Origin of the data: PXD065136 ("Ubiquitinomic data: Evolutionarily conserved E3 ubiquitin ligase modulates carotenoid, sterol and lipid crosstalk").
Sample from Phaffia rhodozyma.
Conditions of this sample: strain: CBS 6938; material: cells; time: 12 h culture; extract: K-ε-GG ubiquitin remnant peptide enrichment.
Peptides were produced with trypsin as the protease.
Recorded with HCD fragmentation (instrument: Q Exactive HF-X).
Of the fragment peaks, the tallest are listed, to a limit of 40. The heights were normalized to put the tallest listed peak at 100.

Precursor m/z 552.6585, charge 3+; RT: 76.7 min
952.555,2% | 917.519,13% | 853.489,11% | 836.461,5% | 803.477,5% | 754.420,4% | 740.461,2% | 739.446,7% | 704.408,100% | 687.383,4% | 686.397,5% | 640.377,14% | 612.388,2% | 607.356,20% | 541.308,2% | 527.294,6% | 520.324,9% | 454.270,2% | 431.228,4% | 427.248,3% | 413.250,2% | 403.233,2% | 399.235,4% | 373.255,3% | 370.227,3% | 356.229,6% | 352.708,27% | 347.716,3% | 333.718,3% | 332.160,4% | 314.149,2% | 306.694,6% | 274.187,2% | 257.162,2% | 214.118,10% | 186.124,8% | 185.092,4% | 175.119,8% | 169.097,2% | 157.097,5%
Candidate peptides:
* VGK[GG]QIVNVPSFVVR [99%]
PTMs: a diglycine remnant of ubiquitin on K3
Formula: C75H126N22O20
Calculated mass: 1654.9519 Da
Error: +1.1 ppm
Intensity explained: 91%
Bond coverage: 12 of 13
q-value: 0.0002
Organism: Phaffia rhodozyma
Precursor neutral mass: 1654.954 Da
Labelled peaks: {"157.10": "b2", "175.12": "y1", "185.09": "PS internal", "186.12": "VN-CO internal", "214.12": "VN internal", "257.16": "y2-NH3", "274.19": "y2", "314.15": "PSF-H2O internal", "332.16": "PSF internal", "352.71": "y6^2", "356.23": "y3-NH3", "370.23": "b6^2", "373.26": "y3", "399.24": "b3", "427.25": "b7^2", "431.23": "VPSF internal", "520.32": "y4", "527.29": "b4", "541.31": "GK[GG]QI internal", "607.36": "y5", "640.38": "b5", "686.40": "y6-H2O", "687.38": "y6-NH3", "704.41": "y6", "739.45": "b6", "803.48": "y7", "836.46": "b7-NH3", "853.49": "b7", "917.52": "y8", "952.56": "b8"}